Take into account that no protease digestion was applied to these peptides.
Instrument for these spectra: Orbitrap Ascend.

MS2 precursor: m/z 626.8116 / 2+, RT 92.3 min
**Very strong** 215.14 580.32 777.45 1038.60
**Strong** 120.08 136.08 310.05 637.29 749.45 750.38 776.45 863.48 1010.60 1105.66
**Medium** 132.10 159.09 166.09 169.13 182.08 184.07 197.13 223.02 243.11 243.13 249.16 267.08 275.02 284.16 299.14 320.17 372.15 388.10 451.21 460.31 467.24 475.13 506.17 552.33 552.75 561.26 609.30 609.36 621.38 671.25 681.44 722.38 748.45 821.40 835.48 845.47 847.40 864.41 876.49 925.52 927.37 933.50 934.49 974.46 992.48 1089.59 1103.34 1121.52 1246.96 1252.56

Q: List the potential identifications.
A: RYMWINQEL, 0.99

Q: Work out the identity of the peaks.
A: y1 132.10 | Imm-Y 136.08 | Imm-W 159.09 | y2-18 243.13 | b2 320.17 | internal NQE 372.15 | b3 451.21 | b8-17(2+) 552.75 | b8(2+) 561.26 | a4 609.30 | b4 637.29 | a5 722.38 | b5 750.38 | b6-17 847.40 | b7-18 974.46 | b7 992.48 | b8 1121.52

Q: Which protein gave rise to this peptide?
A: Kinesin-like protein KIF7 (KIF7, Q2M1P5), residues 1199 to 1207.

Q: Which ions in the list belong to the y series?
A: y1.